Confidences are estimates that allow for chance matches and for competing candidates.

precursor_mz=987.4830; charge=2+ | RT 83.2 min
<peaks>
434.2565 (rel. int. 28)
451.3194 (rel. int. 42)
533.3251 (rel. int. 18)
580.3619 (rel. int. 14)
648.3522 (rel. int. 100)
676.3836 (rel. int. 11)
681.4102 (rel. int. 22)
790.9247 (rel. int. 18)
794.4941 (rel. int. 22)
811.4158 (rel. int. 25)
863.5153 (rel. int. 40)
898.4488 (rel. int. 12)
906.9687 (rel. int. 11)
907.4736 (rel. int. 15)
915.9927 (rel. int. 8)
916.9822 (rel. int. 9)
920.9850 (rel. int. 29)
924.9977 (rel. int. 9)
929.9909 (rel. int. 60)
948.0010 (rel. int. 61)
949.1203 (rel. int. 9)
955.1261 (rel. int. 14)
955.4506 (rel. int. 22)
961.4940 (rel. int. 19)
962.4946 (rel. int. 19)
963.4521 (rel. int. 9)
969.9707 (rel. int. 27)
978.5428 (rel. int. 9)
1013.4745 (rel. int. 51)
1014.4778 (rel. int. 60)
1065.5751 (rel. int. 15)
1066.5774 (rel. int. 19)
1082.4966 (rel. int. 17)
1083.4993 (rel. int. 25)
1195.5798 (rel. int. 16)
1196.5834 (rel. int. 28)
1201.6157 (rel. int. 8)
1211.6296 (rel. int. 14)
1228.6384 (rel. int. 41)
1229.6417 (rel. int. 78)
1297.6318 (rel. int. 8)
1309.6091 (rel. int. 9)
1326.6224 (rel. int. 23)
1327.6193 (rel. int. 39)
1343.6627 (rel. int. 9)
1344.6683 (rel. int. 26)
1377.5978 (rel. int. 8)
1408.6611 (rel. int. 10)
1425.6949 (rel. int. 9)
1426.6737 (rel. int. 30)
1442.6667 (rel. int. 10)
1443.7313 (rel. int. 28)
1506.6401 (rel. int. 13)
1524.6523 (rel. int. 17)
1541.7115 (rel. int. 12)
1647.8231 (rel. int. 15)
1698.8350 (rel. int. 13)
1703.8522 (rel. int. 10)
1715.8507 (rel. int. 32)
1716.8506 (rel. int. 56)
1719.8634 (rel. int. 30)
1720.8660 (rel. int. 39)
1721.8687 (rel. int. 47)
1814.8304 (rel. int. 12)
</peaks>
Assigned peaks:
b3: 648.3522
b6 M+1: 1014.4778
b6: 1013.4745
y1: 451.3194
y8-H3PO4: 1228.6384
y5-H3PO4: 863.5153
b1: 434.2565
b4: 811.4158
y8: 1326.6224
y4: 794.4941
y3: 681.4102
y5 M+1: 962.4946
y7-H3PO4 M+1: 1066.5774
y5: 961.4940
b2: 533.3251
b7-H3PO4: 1082.4966
b8-H3PO4: 1195.5798
y7-H3PO4: 1065.5751
y2: 580.3619
b5: 898.4488
y6-H3PO4: 978.5428
y9-H3PO4: 1343.6627
Candidate: (+304.21)-EVDYSDS(+79.97)LTEK(+304.21) (99%)
Chemical formula: C70[13C]14H135N14[15N]4O33P
Theoretical neutral mass: 1972.9528 Da
Explained intensity: 40%
Source protein: SWI/SNF-related matrix-associated actin-dependent regulator of chromatin subfamily A member 4 (Smarca4, Q3TKT4)
Protein's organism: Mus musculus
Precursor neutral mass: 1972.951 Da
Order taken from the database: none

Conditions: Source species: Mus musculus. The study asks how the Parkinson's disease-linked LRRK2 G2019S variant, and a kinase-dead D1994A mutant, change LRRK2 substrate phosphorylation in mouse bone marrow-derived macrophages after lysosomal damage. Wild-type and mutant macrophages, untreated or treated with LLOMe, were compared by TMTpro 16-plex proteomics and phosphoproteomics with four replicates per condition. Sample details: material: bone marrow-derived macrophages. Protease used: trypsin. Data were collected with CID fragmentation on Orbitrap Eclipse.